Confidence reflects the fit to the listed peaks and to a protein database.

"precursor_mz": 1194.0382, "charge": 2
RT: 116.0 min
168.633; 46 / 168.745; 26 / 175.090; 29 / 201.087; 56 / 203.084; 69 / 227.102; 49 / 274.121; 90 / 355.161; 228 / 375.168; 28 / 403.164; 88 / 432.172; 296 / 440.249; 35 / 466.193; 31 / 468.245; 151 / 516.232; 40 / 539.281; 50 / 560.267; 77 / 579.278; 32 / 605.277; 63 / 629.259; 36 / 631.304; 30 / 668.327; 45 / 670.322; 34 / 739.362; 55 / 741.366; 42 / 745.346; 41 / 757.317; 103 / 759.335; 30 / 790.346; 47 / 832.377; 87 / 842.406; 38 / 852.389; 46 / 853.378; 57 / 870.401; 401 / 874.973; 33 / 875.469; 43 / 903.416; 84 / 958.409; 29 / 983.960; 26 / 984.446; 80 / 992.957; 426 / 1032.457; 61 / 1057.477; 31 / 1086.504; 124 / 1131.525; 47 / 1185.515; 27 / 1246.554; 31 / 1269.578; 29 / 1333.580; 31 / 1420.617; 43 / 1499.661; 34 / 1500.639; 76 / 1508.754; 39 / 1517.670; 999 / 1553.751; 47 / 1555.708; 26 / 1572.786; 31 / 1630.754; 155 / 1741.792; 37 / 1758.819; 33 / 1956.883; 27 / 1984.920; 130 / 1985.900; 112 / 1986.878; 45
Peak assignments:
* 175.090 = a2
* 201.087 = internal-AE
* 203.084 = b2
* 227.102 = internal-EP
* 274.121 = b3
* 355.161 = internal-PEQ
* 375.168 = a4
* 403.164 = b4
* 432.172 = y4
* 468.245 = internal-PEQL
* 560.267 = y5
* 629.259 = b6
* 631.304 = y6
* 745.346 = y7
* 757.317 = b7
* 759.335 = y15²⁺
* 832.377 = y8
* 842.406 = a8
* 852.389 = b8-H2O
* 853.378 = b8-NH3
* 870.401 = b8
* 903.416 = y9
* 983.960 = y19-H2O²⁺
* 984.446 = y19-NH3²⁺
* 992.957 = y19²⁺
* 1032.457 = y10
* 1057.477 = y20²⁺
* 1131.525 = y11
* 1185.515 = parent-NH3²⁺
* 1246.554 = y12
* 1333.580 = y13
* 1420.617 = y14
* 1499.661 = y15-H2O
* 1500.639 = y15-NH3
* 1517.670 = y15
* 1630.754 = y16
* 1741.792 = y17-NH3
* 1758.819 = y17
* 1984.920 = y19
Leading candidate: AMAEPEQLPSSDVEASNAKPSND
Chance of being right: 99%
Modifications: none; Molecular formula: C97H155N27O41S; Theoretical neutral mass: 2386.0594 Da; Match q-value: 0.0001

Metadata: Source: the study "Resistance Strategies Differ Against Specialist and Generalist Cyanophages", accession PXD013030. The protease here was trypsin. Instrument: Q Exactive, HCD.